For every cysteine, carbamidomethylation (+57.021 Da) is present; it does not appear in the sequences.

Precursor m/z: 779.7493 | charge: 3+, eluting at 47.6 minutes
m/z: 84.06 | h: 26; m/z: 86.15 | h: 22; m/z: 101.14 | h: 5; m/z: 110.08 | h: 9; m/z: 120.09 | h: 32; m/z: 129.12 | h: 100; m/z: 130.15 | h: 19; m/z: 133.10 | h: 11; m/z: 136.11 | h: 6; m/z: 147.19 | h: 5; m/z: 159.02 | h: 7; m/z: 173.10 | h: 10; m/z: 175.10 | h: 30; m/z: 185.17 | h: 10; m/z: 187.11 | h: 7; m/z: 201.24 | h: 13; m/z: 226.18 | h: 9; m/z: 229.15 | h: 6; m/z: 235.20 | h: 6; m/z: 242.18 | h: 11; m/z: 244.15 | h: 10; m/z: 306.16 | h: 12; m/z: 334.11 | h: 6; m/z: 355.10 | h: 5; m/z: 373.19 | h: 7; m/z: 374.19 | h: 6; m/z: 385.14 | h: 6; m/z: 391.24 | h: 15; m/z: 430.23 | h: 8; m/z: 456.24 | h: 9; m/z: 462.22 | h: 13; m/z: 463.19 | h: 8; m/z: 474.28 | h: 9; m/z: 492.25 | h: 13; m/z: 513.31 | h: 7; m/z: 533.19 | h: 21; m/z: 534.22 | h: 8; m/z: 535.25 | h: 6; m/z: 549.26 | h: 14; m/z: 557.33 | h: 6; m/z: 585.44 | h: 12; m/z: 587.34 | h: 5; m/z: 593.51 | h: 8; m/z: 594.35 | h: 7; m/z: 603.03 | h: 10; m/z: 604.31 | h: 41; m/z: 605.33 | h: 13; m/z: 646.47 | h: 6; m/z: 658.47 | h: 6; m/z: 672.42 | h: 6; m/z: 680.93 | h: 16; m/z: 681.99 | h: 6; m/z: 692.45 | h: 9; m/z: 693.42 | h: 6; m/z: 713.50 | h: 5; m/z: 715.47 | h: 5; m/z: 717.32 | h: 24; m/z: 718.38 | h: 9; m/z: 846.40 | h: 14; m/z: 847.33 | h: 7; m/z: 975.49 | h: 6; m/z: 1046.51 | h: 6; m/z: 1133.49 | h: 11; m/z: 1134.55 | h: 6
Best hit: FDKTTVTALKVSAEEIAAASER
Match confidence: firm, 99%
Next best: nothing close
Modifications: none
Chemical formula: C101H169N27O36
Calculated monoisotopic mass: 2336.2224 Da
Error: +1.6 ppm
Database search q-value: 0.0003
Taxon: Escherichia coli
Precursor neutral mass: 2336.226 Da
Residues whose order the peaks leave open: F1-T4, T5-V6, T7-L9, K10-V11, A19-E21
Annotation:
* 86.15 = immonium L/I
* 120.09 = immonium F
* 175.10 = y1
* 391.24 = y3 or b3
* 462.22 = y4
* 474.28 = b4-H2O
* 492.25 = b4
* 533.19 = y5
* 534.22 = y5 13C
* 549.26 = y16^3
* 587.34 = y6-NH3
* 603.03 = b11^2
* 604.31 = y6
* 605.33 = y6 13C
* 646.47 = b12^2
* 680.93 = y13^2
* 692.45 = b6 or y20^3
* 717.32 = y7
* 718.38 = y7 13C
* 846.40 = y8
* 975.49 = y9
* 1046.51 = y10
* 1133.49 = y11
* 1134.55 = y11 13C

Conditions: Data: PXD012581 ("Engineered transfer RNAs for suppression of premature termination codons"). The study's record names Escherichia coli and Homo sapiens. Sample conditions: strain: HEK293; material: affinity-purified histidinol dehydrogenase protein (gel band). Protease for the digest: trypsin. Mass spectrometer: Orbitrap Fusion Lumos. Fragments were measured at unit resolution, so match them within 0.5 m/z.